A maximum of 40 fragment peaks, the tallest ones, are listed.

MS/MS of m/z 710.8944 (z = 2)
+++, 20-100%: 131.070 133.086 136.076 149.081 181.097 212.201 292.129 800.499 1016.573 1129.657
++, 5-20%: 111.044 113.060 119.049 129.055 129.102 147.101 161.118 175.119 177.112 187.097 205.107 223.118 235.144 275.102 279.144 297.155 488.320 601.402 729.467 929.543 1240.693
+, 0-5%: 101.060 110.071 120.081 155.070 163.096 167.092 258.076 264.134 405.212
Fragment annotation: 136.08: imm(Y), 175.12: y1, 264.13: a2, 275.10: b2-NH3, 292.13: b2, 405.21: b3, 488.32: y4, 601.40: y5, 729.47: y6, 800.50: y7, 929.54: y8, 1016.57: y9, 1129.66: y10, 1240.69: y11-NH3
What it could be: {"YQLSEAQLSLIR": "99%"}
Formula: C63H105N17O20
Calculated monoisotopic mass: 1419.7722 Da
Share of listed intensity explained: 53%
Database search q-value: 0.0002
Measured neutral mass: 1419.774 Da
Stretches of unproven order: Y1-Q2, S9-I11

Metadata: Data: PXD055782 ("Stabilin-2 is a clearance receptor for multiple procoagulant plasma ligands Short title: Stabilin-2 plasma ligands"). Sample: Homo sapiens. Conditions of this sample: material: cultured cells incubated with human plasma; treatment: human plasma and biotin (TurboID proximity labeling); extract: streptavidin pull-down of biotinylated proteins. The proteins were cleaved with trypsin. Spectra were recorded on Q Exactive using HCD fragmentation.